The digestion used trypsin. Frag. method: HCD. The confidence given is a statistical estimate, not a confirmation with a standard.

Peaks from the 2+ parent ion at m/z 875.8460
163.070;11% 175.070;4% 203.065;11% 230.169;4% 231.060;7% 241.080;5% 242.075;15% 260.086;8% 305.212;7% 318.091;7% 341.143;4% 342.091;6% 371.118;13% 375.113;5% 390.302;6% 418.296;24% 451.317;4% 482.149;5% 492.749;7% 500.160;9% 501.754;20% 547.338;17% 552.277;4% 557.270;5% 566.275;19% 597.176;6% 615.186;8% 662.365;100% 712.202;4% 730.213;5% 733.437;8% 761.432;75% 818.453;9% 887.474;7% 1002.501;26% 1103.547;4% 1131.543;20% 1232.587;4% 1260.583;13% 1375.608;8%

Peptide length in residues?
A total of 13 residues.

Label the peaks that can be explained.
- 662.37: b3
- 761.43: b4
- 1002.50: b7-H3PO4
- 418.30: b1
- 1131.54: b8-H3PO4
- 547.34: b2
- 1260.58: b9-H3PO4
- 203.07: int DS
- 163.07: y2
- 818.45: b5
- 260.09: y3-H2O
- 1375.61: b10-H3PO4
- 733.44: a4
- 318.09: int DDS
- 231.06: int DD
- 887.47: b6-H3PO4
- 305.21: whole tag
- 390.30: a1
- 375.11: y4-H2O
- 175.07: int DS-CO

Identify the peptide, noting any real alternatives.
#1 [+304.2071]-IEDVGS[+79.9663]DEEDDSG [confident, 99%]

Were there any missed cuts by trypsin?
No site was missed.

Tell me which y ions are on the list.
y2.